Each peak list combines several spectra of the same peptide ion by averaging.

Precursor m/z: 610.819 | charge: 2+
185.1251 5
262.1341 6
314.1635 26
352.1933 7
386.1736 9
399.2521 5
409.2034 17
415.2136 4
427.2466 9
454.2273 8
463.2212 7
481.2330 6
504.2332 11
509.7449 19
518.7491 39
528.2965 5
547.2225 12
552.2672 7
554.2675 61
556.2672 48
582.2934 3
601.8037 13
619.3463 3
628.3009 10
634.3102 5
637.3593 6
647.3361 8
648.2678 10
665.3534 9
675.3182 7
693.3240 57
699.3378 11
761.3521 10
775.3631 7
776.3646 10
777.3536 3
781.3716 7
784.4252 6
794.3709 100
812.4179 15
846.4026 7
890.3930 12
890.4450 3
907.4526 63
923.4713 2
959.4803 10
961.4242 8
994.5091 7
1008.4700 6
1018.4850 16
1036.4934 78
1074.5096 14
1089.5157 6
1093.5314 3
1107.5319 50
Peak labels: {"185.1251": "b2+", "262.1341": "y2+", "314.1635": "b3+", "352.1933": "int(LTH)", "386.1736": "int(THF)", "399.2521": "a4+", "409.2034": "y3+", "415.2136": "int(AELT)", "427.2466": "b4+", "454.2273": "y7++", "481.2330": "int(ELTH)", "509.7449": "y8-H2O++", "518.7491": "y8++", "528.2965": "b5+", "547.2225": "int(HFFD)", "554.2675": "y9++", "556.2672": "y4+", "601.8037": "parent-H2O++", "637.3593": "a6+", "647.3361": "b6-H2O+", "665.3534": "b6+", "675.3182": "y5-H2O+", "693.3240": "y5+", "776.3646": "y6-H2O+", "777.3536": "y6-NH3+", "784.4252": "a7+", "794.3709": "y6+", "812.4179": "b7+", "907.4526": "y7+", "959.4803": "b8+", "1018.4850": "y8-H2O+", "1036.4934": "y8+", "1074.5096": "b9+", "1089.5157": "y9-H2O+", "1107.5319": "y9+"}
Rank 1: LAELTHFFDK 99%
PTMs: none; Elemental formula: C58H85N13O16; Theoretical neutral mass: 1219.6237 Da; Matched intensity: 84%; Cleavages seen: 9 of 9; Protein match: NAD(P)H-quinone oxidoreductase subunit 5, chloroplastic (ndhF, P46620); Order taken from the database: none

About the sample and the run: Organism(s): Zea mays. The experiment used CID for fragmentation.